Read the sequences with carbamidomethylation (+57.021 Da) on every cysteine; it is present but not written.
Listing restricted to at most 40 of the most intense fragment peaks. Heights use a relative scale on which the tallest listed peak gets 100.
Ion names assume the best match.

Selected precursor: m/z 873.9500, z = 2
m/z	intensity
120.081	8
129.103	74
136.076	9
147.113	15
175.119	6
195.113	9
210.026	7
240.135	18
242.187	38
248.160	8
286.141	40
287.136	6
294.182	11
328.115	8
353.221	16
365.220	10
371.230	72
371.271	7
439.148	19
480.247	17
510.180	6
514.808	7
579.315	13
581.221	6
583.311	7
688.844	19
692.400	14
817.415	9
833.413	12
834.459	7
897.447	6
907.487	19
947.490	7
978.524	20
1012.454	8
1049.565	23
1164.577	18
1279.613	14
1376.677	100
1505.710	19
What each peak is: y1 = 147.11 | y2 = 294.18 | y3 = 365.22 | y4 = 480.25 | y5 = 579.32 | y6 = 692.40 | y8 = 907.49 | y9 = 978.52 | y10 = 1049.57 | y11 = 1164.58 | y12 = 1279.61 | y13 = 1376.68 | y13++ = 688.84 | y14 = 1505.71 | y15++ = 817.42 | b2 = 242.19 | b3 = 371.23 | b5 = 583.31 | y1-H2O = 129.10 | b3-H2O = 353.22 | internal VDA = 286.14 | internal ANT = 287.14 | internal PDD = 328.12 | imm(F) = 120.08
Leading candidate: LKEPDDAANTLVDAFK [99%]
Modified residues: none
Precursor mass error: +1.1 ppm
Bonds covered: 14 of 15
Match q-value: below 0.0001
Protein: Vesicular-fusion protein sec17 (FUG_LOCUS356266, A0A4U9F9Y6)
Taxon: Gibberella zeae
Measured neutral mass: 1745.885 Da
Residues the ladder does not order: N9-T10

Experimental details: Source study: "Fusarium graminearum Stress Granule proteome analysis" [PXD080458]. Species of origin: Fusarium graminearum. Sample details: extract: stress granule-enriched fraction. enzyme=trypsin. The experiment used Q Exactive as its mass spectrometer.